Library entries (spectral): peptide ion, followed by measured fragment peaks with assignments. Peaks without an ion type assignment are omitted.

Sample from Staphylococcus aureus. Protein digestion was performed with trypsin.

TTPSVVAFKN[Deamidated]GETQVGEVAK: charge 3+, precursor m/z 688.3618
147.113	18	y1
157.097	62	internal VG
175.108	83	a2
185.092	48	b2-H2O
191.118	29	internal AF-CO
203.103	63	b2
218.150	24	y2
219.113	20	internal AF
266.150	44	internal PSV-H2O
276.171	16	internal FK
284.161	54	internal PSV
317.219	18	y3
383.229	31	internal PSVV
454.266	28	internal PSVVA
503.283	51	y5
601.338	16	internal PSVVAF
602.349	39	y6
620.996	51	y18^3
630.823	25	y12^2
704.365	22	y13^2
739.876	35	y14^2
789.414	56	y15^2
831.460	20	y8
838.947	32	y16^2
882.464	67	y17^2
930.988	100	y18^2
1017.524	42	y10
1132.551	91	y11
1260.652	28	y12
Probability: 0.99